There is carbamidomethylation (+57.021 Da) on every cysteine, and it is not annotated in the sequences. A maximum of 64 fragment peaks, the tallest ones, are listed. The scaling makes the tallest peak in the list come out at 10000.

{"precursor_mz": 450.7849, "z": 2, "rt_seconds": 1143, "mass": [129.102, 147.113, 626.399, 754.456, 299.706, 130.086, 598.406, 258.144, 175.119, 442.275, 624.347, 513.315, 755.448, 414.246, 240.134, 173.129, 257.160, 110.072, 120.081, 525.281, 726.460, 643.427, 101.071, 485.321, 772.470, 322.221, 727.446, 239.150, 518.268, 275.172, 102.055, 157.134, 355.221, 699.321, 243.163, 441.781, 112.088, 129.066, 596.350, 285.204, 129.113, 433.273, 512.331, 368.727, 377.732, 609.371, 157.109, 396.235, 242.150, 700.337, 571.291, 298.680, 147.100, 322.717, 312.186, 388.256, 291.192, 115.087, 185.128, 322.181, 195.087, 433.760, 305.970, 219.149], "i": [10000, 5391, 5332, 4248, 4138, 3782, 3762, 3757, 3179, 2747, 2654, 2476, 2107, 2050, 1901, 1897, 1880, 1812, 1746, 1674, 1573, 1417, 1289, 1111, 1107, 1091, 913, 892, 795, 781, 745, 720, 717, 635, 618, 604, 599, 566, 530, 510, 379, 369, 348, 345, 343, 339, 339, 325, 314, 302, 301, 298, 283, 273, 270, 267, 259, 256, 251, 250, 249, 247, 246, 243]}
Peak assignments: imm Q = 101.07, imm E = 102.06, imm R-NH3 = 112.09, y1-H2O = 129.10, a1 = 129.11, y1-NH3 = 130.09, y1 = 147.11, LQ internal = 242.15, b4 2+ = 257.16, y2-NH3 = 258.14, y2 = 275.17, b2 = 285.20, b6-H2O 2+ = 368.73, b6 2+ = 377.73, y3 = 388.26, b3-H2O = 396.24, b3 = 414.25, parent-H2O 2+ = 441.78, parent-NH3 2+ = 442.28, a4 = 485.32, b4 = 513.32, a5 = 598.41, b5-NH3 = 609.37, b5 = 626.40, a6 = 726.46, b6 = 754.46
Shortlist:
1) RKEVLQK (very likely)
Elemental formula: C39H73N13O11
Monoisotopic mass: 899.5553 Da
Error: -0.0 ppm
Explained intensity: 60%
Cleavages seen: 5 of 6
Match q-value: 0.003
Protein match: Importin-7 (IPO7, O95373)
Residues: 404-410
Organism: Homo sapiens
Precursor neutral mass: 899.555 Da
Residues whose order the peaks leave open: R1-K2

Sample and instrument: Organism of origin: Homo sapiens. Experimental condition: run type: fraction series; material: kidney cortex biopsy, pooled; fraction: gel slice 07. The protein sample was treated with trypsin for digestion. Analysis was carried out on Q Exactive HF.